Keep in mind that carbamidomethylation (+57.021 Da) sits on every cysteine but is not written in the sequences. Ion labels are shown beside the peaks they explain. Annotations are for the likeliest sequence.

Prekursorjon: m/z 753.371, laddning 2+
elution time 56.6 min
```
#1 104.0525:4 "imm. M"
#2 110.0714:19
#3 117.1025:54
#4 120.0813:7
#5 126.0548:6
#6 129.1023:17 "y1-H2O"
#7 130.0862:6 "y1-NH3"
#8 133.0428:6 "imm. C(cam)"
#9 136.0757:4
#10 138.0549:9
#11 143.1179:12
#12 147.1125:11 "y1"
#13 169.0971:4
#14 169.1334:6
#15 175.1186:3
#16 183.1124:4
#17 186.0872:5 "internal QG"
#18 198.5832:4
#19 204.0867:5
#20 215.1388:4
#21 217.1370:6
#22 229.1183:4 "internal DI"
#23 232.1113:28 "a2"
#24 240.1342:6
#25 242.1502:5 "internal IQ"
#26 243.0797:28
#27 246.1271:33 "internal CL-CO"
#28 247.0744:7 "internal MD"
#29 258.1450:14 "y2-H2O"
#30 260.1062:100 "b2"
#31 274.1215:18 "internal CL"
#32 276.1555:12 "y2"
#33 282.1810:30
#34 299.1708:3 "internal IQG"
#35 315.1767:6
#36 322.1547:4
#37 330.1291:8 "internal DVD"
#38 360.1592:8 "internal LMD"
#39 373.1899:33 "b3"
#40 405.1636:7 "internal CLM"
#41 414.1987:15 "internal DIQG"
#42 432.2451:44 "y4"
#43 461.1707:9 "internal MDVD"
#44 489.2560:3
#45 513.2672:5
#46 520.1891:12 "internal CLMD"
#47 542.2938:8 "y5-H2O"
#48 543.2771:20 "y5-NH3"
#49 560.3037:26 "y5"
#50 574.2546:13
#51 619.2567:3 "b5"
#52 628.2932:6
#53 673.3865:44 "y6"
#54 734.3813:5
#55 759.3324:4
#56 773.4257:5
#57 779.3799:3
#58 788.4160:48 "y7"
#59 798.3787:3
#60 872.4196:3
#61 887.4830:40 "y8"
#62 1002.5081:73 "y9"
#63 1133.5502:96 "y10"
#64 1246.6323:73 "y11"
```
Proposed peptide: VCLMDVDIQGVEK
Est. probability: 99%
Theoretical neutral mass: 1504.7266 Da | Explained intensity: 76% | Observed mass: 1504.727 Da

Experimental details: Organism(s): Schistosoma mansoni. Sample details: material: esophageal fragment; time: adult, 45 days after mouse infection. Proteolysis was carried out with trypsin.